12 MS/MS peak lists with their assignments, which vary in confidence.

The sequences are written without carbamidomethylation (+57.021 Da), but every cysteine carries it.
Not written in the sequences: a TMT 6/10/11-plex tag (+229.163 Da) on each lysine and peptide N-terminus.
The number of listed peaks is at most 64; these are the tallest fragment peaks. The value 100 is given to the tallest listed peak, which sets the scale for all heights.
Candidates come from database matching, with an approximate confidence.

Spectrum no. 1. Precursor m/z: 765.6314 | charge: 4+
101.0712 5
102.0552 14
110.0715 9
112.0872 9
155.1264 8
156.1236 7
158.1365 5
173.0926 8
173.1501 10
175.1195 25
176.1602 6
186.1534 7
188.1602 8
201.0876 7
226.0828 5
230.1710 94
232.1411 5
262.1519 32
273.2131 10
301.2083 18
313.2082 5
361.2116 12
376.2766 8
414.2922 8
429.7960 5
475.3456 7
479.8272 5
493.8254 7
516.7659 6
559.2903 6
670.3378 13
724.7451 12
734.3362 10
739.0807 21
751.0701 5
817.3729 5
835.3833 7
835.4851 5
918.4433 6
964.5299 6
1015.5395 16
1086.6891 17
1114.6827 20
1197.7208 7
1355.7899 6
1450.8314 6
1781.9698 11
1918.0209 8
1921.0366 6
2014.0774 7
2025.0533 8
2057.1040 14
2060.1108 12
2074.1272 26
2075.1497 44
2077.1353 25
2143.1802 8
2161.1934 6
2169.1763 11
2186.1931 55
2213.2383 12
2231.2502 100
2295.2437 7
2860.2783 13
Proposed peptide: M(+15.99)QNDTAENETTEKEEKSESR
Certainty: fairly confident
Order taken from the database: M1-D4, A6-E7, N8-E9, T10-E12, K13-E14, K16-E18
Marked peaks: 101.0712 imm Q | 102.0552 imm E | 112.0872 imm R-NH3 | 175.1195 y1 | 230.1710 cleaved tag | 262.1519 y2 | 670.3378 b4-CH4SO | 734.3362 b4 | 817.3729 b5-H2O | 835.3833 b5 | 835.4851 y5 | 964.5299 y6 | 1450.8314 y8 | 1781.9698 y11 | 2025.0533 y13

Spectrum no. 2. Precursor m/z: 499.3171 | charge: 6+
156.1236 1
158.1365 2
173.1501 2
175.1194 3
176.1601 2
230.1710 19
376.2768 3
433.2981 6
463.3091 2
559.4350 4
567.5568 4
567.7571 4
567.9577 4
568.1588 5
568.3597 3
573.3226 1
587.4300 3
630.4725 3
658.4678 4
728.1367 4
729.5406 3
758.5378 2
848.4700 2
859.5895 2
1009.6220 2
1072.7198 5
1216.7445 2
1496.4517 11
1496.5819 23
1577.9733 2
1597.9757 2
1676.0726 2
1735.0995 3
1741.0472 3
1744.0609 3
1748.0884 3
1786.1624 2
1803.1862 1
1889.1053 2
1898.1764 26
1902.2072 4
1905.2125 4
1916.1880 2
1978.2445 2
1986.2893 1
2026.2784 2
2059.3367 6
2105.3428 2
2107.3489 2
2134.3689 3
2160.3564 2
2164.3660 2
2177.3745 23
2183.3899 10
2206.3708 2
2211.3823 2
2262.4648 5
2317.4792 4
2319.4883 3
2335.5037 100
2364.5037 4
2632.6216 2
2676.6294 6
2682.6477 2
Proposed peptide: KTRPSSTVIKKPSGGSSK
Certainty: fairly confident
Order taken from the database: T2-T7, I9-K10, P12-S16
Marked peaks: 230.1710 cleaved tag | 376.2768 y1 | 463.3091 y2 | 559.4350 a1 | 587.4300 b1 | 848.4700 y7 | 1216.7445 b7 | 1676.0726 y10 | 1786.1624 b10

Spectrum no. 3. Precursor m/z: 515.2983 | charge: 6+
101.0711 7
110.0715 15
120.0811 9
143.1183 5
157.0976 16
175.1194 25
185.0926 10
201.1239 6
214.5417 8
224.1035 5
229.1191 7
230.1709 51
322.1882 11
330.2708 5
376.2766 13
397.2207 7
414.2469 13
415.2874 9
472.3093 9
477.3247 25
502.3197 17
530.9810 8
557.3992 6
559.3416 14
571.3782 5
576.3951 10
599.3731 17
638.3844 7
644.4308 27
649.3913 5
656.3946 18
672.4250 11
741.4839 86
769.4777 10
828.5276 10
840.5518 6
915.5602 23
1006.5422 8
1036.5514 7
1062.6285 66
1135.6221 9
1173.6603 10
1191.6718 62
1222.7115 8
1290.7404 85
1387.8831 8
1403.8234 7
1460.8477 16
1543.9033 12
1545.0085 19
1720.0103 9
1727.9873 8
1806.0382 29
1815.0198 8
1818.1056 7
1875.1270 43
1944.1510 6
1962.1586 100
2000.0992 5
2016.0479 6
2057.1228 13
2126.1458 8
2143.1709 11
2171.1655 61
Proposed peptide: CGSKDNIKHSAGGGNVQIVTK
Certainty: confident
Order taken from the database: C1-D5, I7-K8, A11-G13, Q17-I18
Marked peaks: 101.0711 imm Q | 110.0715 imm H | 230.1709 cleaved tag | 376.2766 y1 | 477.3247 y2 | 530.9810 b8+++ | 576.3951 y3 | 656.3946 y15+++ | 1006.5422 b5 | 1135.6221 b16++ | 1727.9873 b9 | 1815.0198 b10 | 2000.0992 b13 | 2057.1228 b14 | 2143.1709 a15 | 2171.1655 b15

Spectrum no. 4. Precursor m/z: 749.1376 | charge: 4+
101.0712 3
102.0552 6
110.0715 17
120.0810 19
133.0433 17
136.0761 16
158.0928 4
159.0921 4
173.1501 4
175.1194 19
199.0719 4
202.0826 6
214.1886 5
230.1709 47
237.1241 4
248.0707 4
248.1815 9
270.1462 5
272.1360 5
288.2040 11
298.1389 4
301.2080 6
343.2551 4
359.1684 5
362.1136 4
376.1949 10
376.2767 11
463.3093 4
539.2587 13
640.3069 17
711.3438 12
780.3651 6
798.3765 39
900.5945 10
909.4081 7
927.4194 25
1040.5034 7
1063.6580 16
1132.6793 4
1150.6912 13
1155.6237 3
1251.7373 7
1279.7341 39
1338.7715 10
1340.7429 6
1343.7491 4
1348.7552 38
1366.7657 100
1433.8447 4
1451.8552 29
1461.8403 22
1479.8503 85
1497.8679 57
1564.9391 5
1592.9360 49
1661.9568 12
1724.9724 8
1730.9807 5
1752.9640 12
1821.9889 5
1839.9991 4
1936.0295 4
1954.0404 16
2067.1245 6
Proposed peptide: AIEKYSESLLCSNLESATYSNR
Certainty: confident
Order taken from the database: I2-K4, S20-N21
Marked peaks: 102.0552 imm E | 133.0433 imm C(cam) | 136.0761 imm Y | 158.0928 y1-NH3 | 175.1194 y1 | 202.0826 internal-SN | 230.1709 cleaved tag | 248.0707 internal-CS | 272.1360 y2-NH3 | 301.2080 b1 | 359.1684 y3-NH3 | 362.1136 internal-CSN | 376.1949 y3 | 539.2587 y4 | 640.3069 y5 | 711.3438 y6 | 780.3651 y7-H2O | 798.3765 y7 | 900.5945 b4 | 909.4081 y8-H2O | 927.4194 y8 | 1040.5034 y9 | 1063.6580 b5 | 1132.6793 b6-H2O | 1150.6912 b6 | 1251.7373 a7 | 1279.7341 b7 | 1338.7715 a8 | 1348.7552 b8-H2O | 1366.7657 b8 | 1451.8552 a9 | 1461.8403 b9-H2O | 1479.8503 b9 | 1564.9391 a10 | 1592.9360 b10 | 1724.9724 a11 | 1752.9640 b11 | 1821.9889 b12-H2O | 1839.9991 b12 | 1936.0295 b13-H2O | 1954.0404 b13 | 2067.1245 b14

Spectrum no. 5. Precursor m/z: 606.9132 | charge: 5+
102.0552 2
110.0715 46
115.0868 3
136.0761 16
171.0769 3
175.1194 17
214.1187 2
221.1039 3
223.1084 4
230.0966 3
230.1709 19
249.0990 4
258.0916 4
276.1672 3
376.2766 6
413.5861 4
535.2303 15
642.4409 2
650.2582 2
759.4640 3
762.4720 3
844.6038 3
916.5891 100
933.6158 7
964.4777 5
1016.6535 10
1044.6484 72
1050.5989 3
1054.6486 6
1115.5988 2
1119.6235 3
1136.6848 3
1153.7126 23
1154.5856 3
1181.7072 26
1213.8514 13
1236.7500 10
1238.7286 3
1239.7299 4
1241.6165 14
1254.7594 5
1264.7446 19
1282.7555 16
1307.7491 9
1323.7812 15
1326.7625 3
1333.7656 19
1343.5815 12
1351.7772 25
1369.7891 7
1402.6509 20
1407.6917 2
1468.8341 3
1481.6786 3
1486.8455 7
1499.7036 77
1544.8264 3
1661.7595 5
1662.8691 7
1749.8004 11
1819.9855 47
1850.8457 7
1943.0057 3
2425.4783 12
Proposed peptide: LKTDQHTSYPCSFKDCAER
Certainty: confident
Order taken from the database: L1-D4, Y9-C11, F13-K14, C16-E18
Marked peaks: 102.0552 imm E | 110.0715 imm H | 136.0761 imm Y | 175.1194 y1 | 230.0966 internal-PC-CO | 230.1709 cleaved tag | 258.0916 internal-PC | 535.2303 y4 | 650.2582 y5 | 916.5891 b4 | 964.4777 internal-PCSFKD | 1016.6535 a5 | 1044.6484 b5 | 1153.7126 a6 | 1154.5856 y7 | 1181.7072 b6 | 1241.6165 y8 | 1254.7594 a7 | 1264.7446 b7-H2O | 1282.7555 b7 | 1351.7772 b8-H2O | 1369.7891 b8 | 1481.6786 y10-NH3 | 1661.7595 y11

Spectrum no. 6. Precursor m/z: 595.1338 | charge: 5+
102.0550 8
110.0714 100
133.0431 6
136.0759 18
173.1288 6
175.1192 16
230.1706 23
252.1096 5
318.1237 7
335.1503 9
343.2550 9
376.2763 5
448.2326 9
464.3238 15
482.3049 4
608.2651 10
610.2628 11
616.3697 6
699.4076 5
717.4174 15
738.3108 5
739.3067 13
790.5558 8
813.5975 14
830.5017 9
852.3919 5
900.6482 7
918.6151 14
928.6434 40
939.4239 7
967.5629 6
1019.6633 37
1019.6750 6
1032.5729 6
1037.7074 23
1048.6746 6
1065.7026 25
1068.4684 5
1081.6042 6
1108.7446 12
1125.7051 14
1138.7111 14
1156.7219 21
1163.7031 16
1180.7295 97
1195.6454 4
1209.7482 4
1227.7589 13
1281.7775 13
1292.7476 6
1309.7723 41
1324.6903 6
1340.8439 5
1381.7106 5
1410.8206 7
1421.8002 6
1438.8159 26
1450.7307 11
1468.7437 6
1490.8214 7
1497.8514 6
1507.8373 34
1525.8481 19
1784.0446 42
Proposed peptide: LCLTLHNNEGSYLAHTQGKK
Certainty: confident
Order taken from the database: C2-L3, G18-K19
Marked peaks: 102.0550 imm E | 110.0714 imm H | 133.0431 imm C(cam) | 136.0759 imm Y | 230.1706 cleaved tag | 343.2550 b1 | 376.2763 y1 | 616.3697 b3 | 699.4076 b4-H2O | 717.4174 b4 | 790.5558 y3 | 830.5017 b5 | 918.6151 y4 | 967.5629 b6 | 1019.6633 y5 | 1081.6042 b7 | 1138.7111 y6-H2O | 1156.7219 y6 | 1195.6454 b8 | 1209.7482 y7-H2O | 1227.7589 y7 | 1324.6903 b9 | 1340.8439 y8 | 1381.7106 b10 | 1450.7307 b11-H2O | 1468.7437 b11

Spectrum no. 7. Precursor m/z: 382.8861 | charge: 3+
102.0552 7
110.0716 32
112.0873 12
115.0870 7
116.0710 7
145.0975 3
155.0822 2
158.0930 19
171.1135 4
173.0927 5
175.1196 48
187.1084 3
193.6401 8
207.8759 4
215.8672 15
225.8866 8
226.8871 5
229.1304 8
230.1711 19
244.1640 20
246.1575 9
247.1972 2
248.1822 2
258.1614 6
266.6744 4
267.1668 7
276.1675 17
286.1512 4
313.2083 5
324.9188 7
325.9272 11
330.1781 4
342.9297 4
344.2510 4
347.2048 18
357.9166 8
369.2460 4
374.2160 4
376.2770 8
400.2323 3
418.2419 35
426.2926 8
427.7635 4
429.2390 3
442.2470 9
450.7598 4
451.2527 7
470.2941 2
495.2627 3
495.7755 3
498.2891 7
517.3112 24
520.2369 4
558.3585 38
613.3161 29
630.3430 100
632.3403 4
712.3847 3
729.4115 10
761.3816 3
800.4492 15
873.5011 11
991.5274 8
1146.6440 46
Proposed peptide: REDVATAR
Certainty: confident
Order taken from the database: none
Marked peaks: 102.0552 imm E | 112.0873 imm R-NH3 | 145.0975 internal-AT-CO | 155.0822 internal-AT-H2O | 158.0930 y1-NH3 | 171.1135 internal-VA | 173.0927 internal-AT | 175.1196 y1 | 193.6401 b1++ | 229.1304 y2-NH3 | 230.1711 cleaved tag | 246.1575 y2 | 258.1614 b2++ | 330.1781 y3-NH3 | 347.2048 y3 | 400.2323 y4-H2O | 418.2419 y4 | 442.2470 b6-H2O++ | 451.2527 b6++ | 498.2891 b2-NH3 | 517.3112 y5 | 613.3161 b3-NH3 | 630.3430 b3 | 632.3403 y6 | 712.3847 b4-NH3 | 729.4115 b4 | 761.3816 y7 | 800.4492 b5 | 1146.6440 precursor

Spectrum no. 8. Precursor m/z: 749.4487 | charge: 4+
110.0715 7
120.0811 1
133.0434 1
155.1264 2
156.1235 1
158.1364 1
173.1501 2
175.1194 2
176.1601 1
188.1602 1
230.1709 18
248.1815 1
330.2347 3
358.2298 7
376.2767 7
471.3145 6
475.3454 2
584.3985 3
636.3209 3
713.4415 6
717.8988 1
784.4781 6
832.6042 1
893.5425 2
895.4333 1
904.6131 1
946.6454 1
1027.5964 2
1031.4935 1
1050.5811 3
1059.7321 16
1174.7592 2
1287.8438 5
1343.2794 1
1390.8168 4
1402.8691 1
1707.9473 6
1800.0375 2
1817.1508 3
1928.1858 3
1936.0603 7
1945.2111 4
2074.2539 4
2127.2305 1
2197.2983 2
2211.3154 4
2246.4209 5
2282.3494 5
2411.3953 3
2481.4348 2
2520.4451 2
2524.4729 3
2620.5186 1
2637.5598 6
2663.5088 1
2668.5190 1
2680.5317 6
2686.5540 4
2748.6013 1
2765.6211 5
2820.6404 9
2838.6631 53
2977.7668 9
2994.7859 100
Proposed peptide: QLIEAHEQGKDIDLNKVK
Certainty: confident
Order taken from the database: G9-K10
Marked peaks: 110.0715 imm H | 230.1709 cleaved tag | 330.2347 a1 | 358.2298 b1 | 376.2767 y1 | 471.3145 b2 | 475.3454 y2 | 584.3985 b3 | 713.4415 b4 | 784.4781 b5 | 832.6042 y3 | 946.6454 y4 | 1050.5811 b7 | 1059.7321 y5 | 1174.7592 y6 | 1287.8438 y7 | 1402.8691 y8 | 1707.9473 b11 | 1817.1508 y10 | 1928.1858 y11-NH3 | 1936.0603 b13 | 1945.2111 y11 | 2074.2539 y12 | 2211.3154 y13 | 2282.3494 y14 | 2411.3953 y15 | 2520.4451 b16 | 2524.4729 y16 | 2620.5186 y17-NH3 | 2637.5598 y17 | 2994.7859 precursor

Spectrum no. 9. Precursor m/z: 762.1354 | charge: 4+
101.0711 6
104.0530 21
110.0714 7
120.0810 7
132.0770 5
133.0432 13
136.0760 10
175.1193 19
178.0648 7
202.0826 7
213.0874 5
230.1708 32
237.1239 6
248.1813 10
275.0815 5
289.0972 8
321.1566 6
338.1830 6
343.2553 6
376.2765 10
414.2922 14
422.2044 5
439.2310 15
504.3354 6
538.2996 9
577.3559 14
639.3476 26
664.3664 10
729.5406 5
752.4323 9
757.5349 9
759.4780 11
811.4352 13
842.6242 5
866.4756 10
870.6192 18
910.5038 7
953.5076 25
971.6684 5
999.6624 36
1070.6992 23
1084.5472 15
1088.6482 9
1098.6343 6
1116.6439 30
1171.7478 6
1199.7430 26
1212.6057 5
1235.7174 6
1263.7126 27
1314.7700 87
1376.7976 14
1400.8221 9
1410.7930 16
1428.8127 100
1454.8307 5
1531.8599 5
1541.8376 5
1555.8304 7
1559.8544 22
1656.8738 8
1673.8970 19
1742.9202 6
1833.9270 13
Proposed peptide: GKLIEAEDNMNCQMSNITVTYR
Certainty: confident
Order taken from the database: G1-L3
Marked peaks: 101.0711 imm Q | 104.0530 imm M | 133.0432 imm C(cam) | 136.0760 imm Y | 175.1193 y1 | 202.0826 internal-SN | 230.1708 cleaved tag | 275.0815 internal-NC | 289.0972 internal-CQ | 321.1566 y2-NH3 | 338.1830 y2 | 422.2044 y3-NH3 | 439.2310 y3 | 538.2996 y4 | 639.3476 y5 | 729.5406 a3 | 752.4323 y6 | 757.5349 b3 | 842.6242 a4 | 866.4756 y7 | 870.6192 b4 | 953.5076 y8 | 971.6684 a5 | 999.6624 b5 | 1070.6992 b6 | 1084.5472 y9 | 1171.7478 a7 | 1199.7430 b7 | 1212.6057 y10 | 1314.7700 b8 | 1400.8221 a9 | 1410.7930 b9-H2O | 1428.8127 b9 | 1531.8599 a10 | 1541.8376 b10-H2O | 1559.8544 b10 | 1656.8738 b11-NH3 | 1673.8970 b11 | 1833.9270 b12

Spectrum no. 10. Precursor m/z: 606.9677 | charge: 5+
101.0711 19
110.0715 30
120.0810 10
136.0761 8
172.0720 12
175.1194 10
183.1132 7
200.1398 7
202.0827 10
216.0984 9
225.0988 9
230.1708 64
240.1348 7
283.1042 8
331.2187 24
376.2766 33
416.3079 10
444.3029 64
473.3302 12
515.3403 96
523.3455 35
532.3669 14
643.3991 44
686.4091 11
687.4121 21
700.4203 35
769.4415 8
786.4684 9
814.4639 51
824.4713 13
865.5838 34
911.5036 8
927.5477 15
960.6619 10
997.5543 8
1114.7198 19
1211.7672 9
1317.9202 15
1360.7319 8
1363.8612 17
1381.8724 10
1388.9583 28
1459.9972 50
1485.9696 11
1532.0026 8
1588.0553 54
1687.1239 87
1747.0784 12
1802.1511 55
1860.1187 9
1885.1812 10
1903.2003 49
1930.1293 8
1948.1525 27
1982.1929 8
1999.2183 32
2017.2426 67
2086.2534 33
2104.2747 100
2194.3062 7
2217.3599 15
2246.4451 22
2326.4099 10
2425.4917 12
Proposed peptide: TIAQGNLSNTDVQAAKNKLK
Certainty: confident
Order taken from the database: N17-L19
Marked peaks: 101.0711 imm Q | 172.0720 internal-GN | 202.0827 internal-SN | 216.0984 internal-NT | 230.1708 cleaved tag | 331.2187 b1 | 376.2766 y1 | 416.3079 a2 | 444.3029 b2 | 515.3403 b3 | 643.3991 b4 | 700.4203 b5 | 786.4684 a6 | 814.4639 b6 | 927.5477 b7 | 960.6619 y4 | 997.5543 b8-NH3 | 1317.9202 y5 | 1388.9583 y6 | 1459.9972 y7 | 1588.0553 y8 | 1687.1239 y9 | 1802.1511 y10 | 1885.1812 y11-H2O | 1903.2003 y11 | 1999.2183 y12-H2O | 2017.2426 y12 | 2086.2534 y13-H2O | 2104.2747 y13 | 2217.3599 y14

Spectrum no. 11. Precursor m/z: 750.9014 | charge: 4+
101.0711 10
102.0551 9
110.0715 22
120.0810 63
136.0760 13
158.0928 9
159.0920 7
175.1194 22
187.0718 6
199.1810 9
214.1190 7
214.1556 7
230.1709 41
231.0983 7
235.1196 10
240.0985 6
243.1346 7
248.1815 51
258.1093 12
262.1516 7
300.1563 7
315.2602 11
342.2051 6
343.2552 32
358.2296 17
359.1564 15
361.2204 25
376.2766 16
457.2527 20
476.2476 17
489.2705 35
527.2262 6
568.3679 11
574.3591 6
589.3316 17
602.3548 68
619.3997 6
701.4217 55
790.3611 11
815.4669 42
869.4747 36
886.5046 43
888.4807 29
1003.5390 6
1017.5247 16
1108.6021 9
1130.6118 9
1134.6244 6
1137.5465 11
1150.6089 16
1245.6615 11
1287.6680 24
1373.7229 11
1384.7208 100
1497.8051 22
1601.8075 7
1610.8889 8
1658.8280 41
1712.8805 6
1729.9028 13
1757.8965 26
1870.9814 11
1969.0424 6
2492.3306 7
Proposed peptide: LPGAWDPAAHQGGNGVLLEGELIDVSR
Certainty: confident
Order taken from the database: P2-A4, W5-D6, P7-A9, G12-N14, G20-L22
Marked peaks: 101.0711 imm Q | 102.0551 imm E | 110.0715 imm H | 158.0928 y1-NH3 | 159.0920 imm W | 175.1194 y1 | 230.1709 cleaved tag | 262.1516 y2 | 300.1563 internal-LEG | 315.2602 a1 | 342.2051 internal-LID | 343.2552 b1 | 361.2204 y3 | 476.2476 y4 | 527.2262 internal-PGAWD | 568.3679 b4 | 589.3316 y5 | 869.4747 b6 | 888.4807 y8 | 1017.5247 y9 | 1108.6021 b9 | 1130.6118 y10 | 1245.6615 b10 | 1373.7229 b11 | 1601.8075 b14 | 1658.8280 b15 | 1729.9028 a16 | 1757.8965 b16 | 1870.9814 b17

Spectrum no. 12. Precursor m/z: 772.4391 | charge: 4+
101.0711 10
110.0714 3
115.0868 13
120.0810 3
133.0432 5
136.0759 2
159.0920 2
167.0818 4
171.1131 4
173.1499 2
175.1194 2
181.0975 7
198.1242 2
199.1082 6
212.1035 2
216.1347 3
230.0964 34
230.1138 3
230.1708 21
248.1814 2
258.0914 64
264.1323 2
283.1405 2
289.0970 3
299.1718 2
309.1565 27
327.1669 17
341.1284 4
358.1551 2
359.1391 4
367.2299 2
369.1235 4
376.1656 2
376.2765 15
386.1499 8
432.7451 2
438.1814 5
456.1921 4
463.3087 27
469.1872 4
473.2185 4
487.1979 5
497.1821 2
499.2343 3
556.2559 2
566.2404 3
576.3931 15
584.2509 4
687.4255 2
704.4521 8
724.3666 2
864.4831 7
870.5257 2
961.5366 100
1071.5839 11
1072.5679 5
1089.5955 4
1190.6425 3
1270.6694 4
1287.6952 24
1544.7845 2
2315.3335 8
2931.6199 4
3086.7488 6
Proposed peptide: HGELWCAVSKDIANWQKK
Certainty: tentative
Marked peaks: 101.0711 imm Q | 110.0714 imm H | 133.0432 imm C(cam) | 159.0920 imm W | 230.1708 cleaved tag | 367.2299 b1 | 376.2765 y1 | 3086.7488 precursor

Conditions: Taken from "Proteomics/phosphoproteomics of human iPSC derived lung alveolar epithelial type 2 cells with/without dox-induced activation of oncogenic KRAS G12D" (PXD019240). Organism(s): Homo sapiens. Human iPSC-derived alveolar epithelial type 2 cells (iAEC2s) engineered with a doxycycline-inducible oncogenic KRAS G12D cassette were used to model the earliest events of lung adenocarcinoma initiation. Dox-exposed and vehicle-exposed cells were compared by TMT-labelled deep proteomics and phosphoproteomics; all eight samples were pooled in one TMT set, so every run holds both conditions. Peptides were produced with trypsin as the protease. Tandem mass spectra were obtained on Q Exactive HF-X. Multiply charged fragments may be listed at their singly charged m/z, since the data were charge-deconvoluted.